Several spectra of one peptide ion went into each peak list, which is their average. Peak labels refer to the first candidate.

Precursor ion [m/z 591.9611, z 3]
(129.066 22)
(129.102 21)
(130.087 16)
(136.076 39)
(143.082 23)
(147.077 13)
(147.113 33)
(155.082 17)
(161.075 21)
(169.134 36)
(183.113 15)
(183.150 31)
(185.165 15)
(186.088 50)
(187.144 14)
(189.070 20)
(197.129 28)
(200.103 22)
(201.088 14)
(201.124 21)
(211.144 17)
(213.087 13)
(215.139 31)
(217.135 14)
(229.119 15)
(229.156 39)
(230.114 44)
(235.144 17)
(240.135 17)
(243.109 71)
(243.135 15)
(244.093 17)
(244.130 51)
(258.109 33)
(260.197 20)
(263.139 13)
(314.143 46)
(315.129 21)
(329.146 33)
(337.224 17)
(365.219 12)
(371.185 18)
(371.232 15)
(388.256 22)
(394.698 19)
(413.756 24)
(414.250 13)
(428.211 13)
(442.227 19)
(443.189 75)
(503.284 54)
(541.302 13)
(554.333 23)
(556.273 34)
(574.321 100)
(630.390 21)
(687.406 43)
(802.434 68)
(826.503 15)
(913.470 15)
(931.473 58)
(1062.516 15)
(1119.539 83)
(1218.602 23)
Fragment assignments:
* 147.11 = y1+
* 260.20 = y2+
* 388.26 = y3+
* 503.28 = y4+
* 574.32 = y5+
* 687.41 = y6+
* 802.43 = y7+
* 931.47 = y8+
* 1062.52 = y9+
* 1119.54 = y10+
* 1218.60 = y11+
* 186.09 = b2+
* 243.11 = b3+
* 314.14 = b4+
* 443.19 = b5+
* 556.27 = b6+
* 129.10 = y1-H2O+
* 130.09 = y1-NH3+
* 371.23 = y3-NH3+
* 913.47 = y8-H2O+
* 129.07 = int(AG)
* 161.08 = int(GM-CO)
* 189.07 = int(GM)
* 200.10 = int(AGA)
* 201.09 = int(AE)
* 201.12 = int(DL-CO)
* 215.14 = int(EL-CO)
* 229.12 = int(DL)
* 243.14 = int(EL)
* 244.09 = int(DQ)
* 258.11 = int(GAE)
* 315.13 = int(ADQ)
* 329.15 = int(AGAE)
* 428.21 = int(LADQ)
Peptide call: [Carbamyl]-AAGAELVGMEDLADQIK (confidence 0.99)
Modifications: carbamylation on the N-terminus; Chemical formula: C74H124N20O28S; Calculated monoisotopic mass: 1772.8615 Da; Explained intensity: 64%; Cleavages seen: 15 of 16

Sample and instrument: The sample was obtained from Escherichia coli. For these spectra the fragmentation method was HCD.